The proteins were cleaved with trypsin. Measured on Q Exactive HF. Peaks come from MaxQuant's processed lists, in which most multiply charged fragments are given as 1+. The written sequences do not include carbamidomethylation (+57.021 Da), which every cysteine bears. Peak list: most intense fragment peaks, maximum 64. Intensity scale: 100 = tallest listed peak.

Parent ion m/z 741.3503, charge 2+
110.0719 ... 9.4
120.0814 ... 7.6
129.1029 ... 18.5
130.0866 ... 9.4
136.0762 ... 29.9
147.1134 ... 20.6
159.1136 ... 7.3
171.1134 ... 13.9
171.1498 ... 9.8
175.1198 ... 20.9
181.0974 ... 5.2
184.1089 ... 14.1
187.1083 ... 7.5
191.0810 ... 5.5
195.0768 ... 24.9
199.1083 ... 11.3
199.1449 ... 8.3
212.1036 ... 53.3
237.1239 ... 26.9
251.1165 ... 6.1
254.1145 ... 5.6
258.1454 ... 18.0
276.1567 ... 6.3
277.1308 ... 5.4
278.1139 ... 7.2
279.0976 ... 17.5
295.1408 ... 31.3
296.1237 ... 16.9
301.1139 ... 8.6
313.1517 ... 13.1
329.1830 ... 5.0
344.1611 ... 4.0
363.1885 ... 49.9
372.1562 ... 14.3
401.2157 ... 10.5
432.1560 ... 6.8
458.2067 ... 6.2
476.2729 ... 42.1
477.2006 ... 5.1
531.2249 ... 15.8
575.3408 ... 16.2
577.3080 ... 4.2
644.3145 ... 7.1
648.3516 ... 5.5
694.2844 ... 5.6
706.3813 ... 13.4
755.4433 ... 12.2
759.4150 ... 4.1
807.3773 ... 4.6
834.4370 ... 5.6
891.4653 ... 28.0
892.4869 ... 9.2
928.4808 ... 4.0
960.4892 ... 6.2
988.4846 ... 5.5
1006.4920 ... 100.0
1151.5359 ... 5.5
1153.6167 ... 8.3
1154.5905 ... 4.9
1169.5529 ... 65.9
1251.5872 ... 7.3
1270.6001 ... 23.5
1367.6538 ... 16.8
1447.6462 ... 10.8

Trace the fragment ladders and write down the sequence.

The precursor, m/z 741.3503 with charge state 2+, has neutral mass 1480.686 Da.

y ions, from the C-terminus, starting at water plus a proton (19.018):
y1 147.1134: +128.0956 = K
y2 276.1567: +129.0433 = E
y3 363.1885: +87.0318 = S
y4 476.2729: +113.0844 = L/I
y5 575.3408: +99.0679 = V
y6 706.3813: +131.0405 = M
y7 834.4370: +128.0557 = Q
y8 891.4653: +57.0283 = G
y9 1006.4920: +115.0267 = a gap consistent with D
y10 1169.5529: +163.0609 = Y
y11 1270.6001: +101.0472 = T
y12 1367.6538: +97.0537 = P
From: last y ion; to: whole peptide (MH+); difference: 114.04 = N

b series read N-terminus first; origin at a proton (1.007):
b2 212.1036: +211.0963 = maybe N + P; order not shown
b3 313.1517: +101.0481 = T

Sequence with mass gaps: NPTY<gap 115.0267>GQMVLSEK. L stands for leucine or isoleucine, which have the same mass.

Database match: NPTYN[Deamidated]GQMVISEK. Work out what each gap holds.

Gap 115.0267 -> N[Deamidated] (115.027)
The whole peptide comes to 1480.687 Da, against 1480.686 measured.

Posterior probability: 0.99
Peaks accounted for: 1006.4920 y(9); 1169.5529 y(10); 212.1036 b(2); 363.1885 y(3); 476.2729 y(4); 295.1408 b(3)-H2O; 136.0762 immonium Y; 891.4653 y(8); 195.0768 b(2)-NH3; 1270.6001 y(11); 147.1134 y(1); 129.1029 y(1)-H2O; 258.1454 y(2)-H2O; 279.0976 int YN[Deamidated]; 296.1237 b(3)-NH3; 1367.6538 y(12); 575.3408 y(5); 184.1089 a(2); 171.1134 int PT-CO; 706.3813 y(6); 313.1517 b(3); 199.1083 int PT; 130.0866 y(1)-NH3; 301.1139 int N[Deamidated]GQ; 432.1560 int N[Deamidated]GQM; 276.1567 y(2); 458.2067 b(4)-H2O; 834.4370 y(7); 1151.5359 y(10)-H2O; 988.4846 y(9)-H2O; 181.0974 int PT-H2O; 477.2006 int PTYN[Deamidated]